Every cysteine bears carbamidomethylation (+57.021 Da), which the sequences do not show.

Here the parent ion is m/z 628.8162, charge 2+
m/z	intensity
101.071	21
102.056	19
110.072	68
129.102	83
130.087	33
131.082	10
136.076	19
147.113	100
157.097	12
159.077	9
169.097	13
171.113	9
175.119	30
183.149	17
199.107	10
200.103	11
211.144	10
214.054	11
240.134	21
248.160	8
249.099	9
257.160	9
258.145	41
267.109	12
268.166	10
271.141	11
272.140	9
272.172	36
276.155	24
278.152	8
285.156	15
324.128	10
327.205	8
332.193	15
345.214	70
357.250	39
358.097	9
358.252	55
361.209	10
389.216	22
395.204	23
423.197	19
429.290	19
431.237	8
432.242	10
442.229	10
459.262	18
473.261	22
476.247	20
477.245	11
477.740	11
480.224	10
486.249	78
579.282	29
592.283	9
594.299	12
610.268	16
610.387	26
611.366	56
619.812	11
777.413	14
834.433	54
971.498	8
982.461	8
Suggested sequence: VGEHGSTLSGGQK [99%]
Modified residues: none
Precursor mass error: +1.7 ppm
Explained intensity: 51%
Bonds covered: 10 of 12
Precursor neutral mass: 1255.618 Da
Residues the ladder does not order: S6-L8
Peak assignments:
101.071 Q immonium
102.056 E immonium
110.072 H immonium
129.102 a2
130.087 y1-17
147.113 y1
157.097 b2
249.099 EH-18 internal
257.160 y2-18
258.145 a3
267.109 EH internal
332.193 y3
389.216 y4
395.204 a4
423.197 b4
476.247 y5
477.245 y10-18^2
477.740 y10-17^2
480.224 b5
486.249 y10^2
579.282 y12^2
619.812 precursor-18^2
777.413 y8
834.433 y9
971.498 y10
982.461 b11

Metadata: Organisms in this study: Caenorhabditis elegans and Homo sapiens. The proteins were cleaved with trypsin. How were the spectra acquired? On Q Exactive HF, using HCD.